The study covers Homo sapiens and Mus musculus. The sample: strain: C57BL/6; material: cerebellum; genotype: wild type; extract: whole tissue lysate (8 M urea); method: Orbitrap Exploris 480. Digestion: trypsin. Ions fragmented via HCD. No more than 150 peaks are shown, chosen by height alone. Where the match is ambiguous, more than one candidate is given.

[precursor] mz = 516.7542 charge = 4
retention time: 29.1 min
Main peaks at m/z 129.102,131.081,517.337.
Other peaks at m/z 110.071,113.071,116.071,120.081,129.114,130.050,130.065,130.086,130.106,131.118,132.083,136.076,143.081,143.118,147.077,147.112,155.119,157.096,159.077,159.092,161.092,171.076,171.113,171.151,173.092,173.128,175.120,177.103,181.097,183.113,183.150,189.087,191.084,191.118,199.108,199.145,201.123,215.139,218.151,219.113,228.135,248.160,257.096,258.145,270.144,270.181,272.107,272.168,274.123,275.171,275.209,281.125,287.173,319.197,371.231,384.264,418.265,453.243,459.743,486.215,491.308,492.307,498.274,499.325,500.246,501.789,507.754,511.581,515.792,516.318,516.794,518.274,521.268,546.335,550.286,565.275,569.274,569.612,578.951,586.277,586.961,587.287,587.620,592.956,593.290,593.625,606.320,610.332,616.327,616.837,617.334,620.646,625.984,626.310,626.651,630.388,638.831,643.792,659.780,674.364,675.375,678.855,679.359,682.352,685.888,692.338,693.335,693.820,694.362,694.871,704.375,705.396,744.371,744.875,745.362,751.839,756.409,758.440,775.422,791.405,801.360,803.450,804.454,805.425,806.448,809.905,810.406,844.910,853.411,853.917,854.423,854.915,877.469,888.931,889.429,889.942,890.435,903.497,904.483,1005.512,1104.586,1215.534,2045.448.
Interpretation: STVASMMHRQETVDCLKK
Assignment confidence: 0.99
Other candidates: none
PTMs: none | Molecular formula: C84H146N26O28S3 | Calculated mass: 2062.9962 Da | Precursor mass error: -4.1 ppm | Share of listed intensity explained: 35% | Bond coverage: 14 of 17 | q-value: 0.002 | Stretches of unproven order: S1-T2, R9-Q10, C15-L16
Ions assigned:
* 129.102 = y1-H2O
* 147.112 = y1
* 161.092 = a2
* 888.931 = y15++
* 853.411 = y14++
* 592.956 = y15+++
* 189.087 = b2
* 853.917 = y14++ M+1
* 889.429 = y15++ M+1
* 593.290 = y15+++ M+1
* 130.086 = y1-NH3
* 593.625 = y15+++ M+2
* 678.855 = y11++
* 744.371 = y12++
* 569.274 = y14+++
* 744.875 = y12++ M+1
* 569.612 = y14+++ M+1
* 854.423 = y14++ M+2
* 625.984 = y16+++
* 270.144 = b3-H2O
* 110.071 = imm H
* 679.359 = y11++ M+1
* 809.905 = y13++
* 275.209 = y2
* 610.332 = y10++
* 810.406 = y13++ M+1
* 806.448 = y7
* 171.076 = b2-H2O
* 606.320 = y5
* 491.308 = y4
* 129.114 = imm R
* 705.396 = y6
* 844.910 = y14-NH3++
* 565.275 = b10++
* 492.307 = y4 M+1
* 258.145 = internal VAS